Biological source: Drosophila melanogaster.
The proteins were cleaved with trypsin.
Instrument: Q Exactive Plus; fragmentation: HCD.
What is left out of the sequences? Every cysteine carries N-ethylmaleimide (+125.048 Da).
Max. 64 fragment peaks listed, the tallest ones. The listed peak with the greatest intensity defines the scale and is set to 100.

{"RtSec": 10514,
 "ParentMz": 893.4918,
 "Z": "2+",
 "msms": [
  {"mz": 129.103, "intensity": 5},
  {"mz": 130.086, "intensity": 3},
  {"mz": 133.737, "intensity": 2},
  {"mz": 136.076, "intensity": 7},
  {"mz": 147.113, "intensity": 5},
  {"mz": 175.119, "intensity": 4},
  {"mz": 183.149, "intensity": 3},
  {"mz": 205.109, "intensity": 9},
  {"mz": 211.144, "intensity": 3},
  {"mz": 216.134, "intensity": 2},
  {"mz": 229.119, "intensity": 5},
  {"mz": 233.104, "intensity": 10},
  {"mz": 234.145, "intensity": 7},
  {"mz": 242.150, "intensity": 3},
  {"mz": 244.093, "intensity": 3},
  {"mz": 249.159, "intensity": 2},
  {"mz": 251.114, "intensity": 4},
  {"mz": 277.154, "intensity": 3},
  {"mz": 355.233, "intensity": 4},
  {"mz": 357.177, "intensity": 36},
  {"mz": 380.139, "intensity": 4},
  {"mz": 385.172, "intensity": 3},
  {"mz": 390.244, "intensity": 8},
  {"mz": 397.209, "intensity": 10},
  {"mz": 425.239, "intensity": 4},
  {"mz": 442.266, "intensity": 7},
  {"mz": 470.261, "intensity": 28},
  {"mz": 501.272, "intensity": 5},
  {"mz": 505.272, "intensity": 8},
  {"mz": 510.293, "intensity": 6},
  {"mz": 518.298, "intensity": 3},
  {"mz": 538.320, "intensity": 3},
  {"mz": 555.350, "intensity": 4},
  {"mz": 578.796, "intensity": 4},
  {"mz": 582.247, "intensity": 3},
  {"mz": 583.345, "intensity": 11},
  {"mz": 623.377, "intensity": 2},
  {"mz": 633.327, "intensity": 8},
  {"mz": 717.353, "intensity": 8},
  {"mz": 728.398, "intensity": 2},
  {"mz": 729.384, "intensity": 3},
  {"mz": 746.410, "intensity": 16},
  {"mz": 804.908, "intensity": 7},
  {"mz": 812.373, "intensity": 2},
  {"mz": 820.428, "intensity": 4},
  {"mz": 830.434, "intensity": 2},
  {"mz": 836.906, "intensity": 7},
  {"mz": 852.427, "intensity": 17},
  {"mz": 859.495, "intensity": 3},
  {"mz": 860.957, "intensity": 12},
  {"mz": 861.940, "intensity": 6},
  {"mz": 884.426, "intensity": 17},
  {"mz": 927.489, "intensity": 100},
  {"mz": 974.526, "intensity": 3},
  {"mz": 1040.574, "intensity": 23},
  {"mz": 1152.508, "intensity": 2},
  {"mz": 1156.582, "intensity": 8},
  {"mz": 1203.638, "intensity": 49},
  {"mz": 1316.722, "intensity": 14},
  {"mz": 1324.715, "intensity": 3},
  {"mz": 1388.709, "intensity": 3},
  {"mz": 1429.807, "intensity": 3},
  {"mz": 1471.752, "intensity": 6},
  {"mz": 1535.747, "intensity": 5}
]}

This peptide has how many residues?
It has 15 residues.

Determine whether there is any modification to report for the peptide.
No.

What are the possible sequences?
LDQLIYIPLPDDKSR, probability 99%

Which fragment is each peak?
927.489 y8, 1203.638 y10, 357.177 b3, 470.261 b4, 1040.574 y9, 746.410 b6, 1316.722 y11, 583.345 b5, 717.353 y6, 390.244 y3, 505.272 y4, 136.076 imm Y, 442.266 a4, 229.119 b2, 175.119 y1, 555.350 a5, 355.233 int(QLI), 859.495 b7, 244.093 int(DQ), 277.154 int(IY), 1429.807 y12, 211.144 int(IP), 242.150 int(QL), 729.384 b6-NH3, 183.149 int(IP-CO), 518.298 int(QLIY), 216.134 int(KS), 728.398 b6-H2O, 249.159 int(IY-CO), 830.434 y7

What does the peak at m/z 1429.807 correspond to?
What appears at m/z 1429.807 is y12, namely the last 12 residues (LIYIPLPDDKSR), charge 1+.